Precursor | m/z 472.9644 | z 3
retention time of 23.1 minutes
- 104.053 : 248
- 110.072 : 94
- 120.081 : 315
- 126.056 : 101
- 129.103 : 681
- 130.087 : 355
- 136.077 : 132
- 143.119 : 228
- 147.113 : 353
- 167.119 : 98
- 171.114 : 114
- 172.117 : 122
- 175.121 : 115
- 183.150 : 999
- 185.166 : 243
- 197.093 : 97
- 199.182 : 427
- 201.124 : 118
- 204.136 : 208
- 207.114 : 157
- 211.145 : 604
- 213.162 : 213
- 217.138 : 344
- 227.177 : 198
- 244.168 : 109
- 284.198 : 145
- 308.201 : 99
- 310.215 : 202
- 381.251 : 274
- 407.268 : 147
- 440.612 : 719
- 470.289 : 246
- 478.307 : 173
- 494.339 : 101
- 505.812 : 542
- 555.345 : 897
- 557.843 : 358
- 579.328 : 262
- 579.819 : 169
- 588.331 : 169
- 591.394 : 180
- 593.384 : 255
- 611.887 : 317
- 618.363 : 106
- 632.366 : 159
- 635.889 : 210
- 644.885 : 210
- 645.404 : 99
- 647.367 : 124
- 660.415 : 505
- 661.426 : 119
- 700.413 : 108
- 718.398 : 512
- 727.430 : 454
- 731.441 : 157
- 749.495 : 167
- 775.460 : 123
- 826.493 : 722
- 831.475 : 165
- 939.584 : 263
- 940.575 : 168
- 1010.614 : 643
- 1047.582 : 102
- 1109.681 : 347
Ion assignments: internal PI-28 at 183.15 | y11(2+) at 555.35 | y8 at 826.49 | y13(3+) at 440.61 | y1-18 at 129.10 | y10 at 1010.61 | internal PI at 211.15 | y10(2+) at 505.81 | y13(2+) at 660.42 | y7 at 727.43 | b11(2+) at 557.84 | y1-17 at 130.09 | y1 at 147.11 | y11 at 1109.68 | y12(2+) at 611.89 | internal PIVA at 381.25 | y9 at 939.58 | y9(2+) at 470.29 | internal IV-28 at 185.17 | internal VA-28 at 143.12 | internal IV at 213.16 | b13(2+) at 635.89 | y2 at 204.14 | internal PIV at 310.22 | b6 at 591.39 | b5 at 478.31 | b4 at 407.27 | internal IVA at 284.20 | internal VA at 171.11 | internal PIVAI at 494.34 | b3 at 308.20 | a2 at 167.12
Sequence: PPIVAIVGRPNVGK
Certainty: 99%
Could also be: none
Mods: none
Chemical formula: C65H113N19O16
Theoretical neutral mass: 1415.8613 Da
Error: +7.1 ppm
Matched intensity: 67%
Bond coverage: 10 of 13
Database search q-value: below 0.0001
Protein match: GTPase Der (der, A0A4P6HIC9)
Position in protein: 2-15
Stretches of unproven order: G8-N11

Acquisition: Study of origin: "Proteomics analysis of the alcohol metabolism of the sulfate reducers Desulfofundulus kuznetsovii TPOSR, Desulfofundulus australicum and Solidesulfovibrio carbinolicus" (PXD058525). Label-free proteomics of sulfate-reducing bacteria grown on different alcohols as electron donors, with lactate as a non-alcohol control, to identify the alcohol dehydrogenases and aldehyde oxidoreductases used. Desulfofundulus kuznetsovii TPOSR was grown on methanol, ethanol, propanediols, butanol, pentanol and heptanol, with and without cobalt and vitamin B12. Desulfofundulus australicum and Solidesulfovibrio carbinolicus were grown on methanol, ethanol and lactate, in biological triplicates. Sample details: material: cells; genotype: wild type; treatment: electron donor: methanol; dose: 20 mM; medium: sulfate basal medium with cobalt and vitamin B12; time: mid-exponential phase. Digestion of the proteins employed trypsin. The peptide ions were fragmented by HCD; the mass spectrometer was Orbitrap Exploris 480.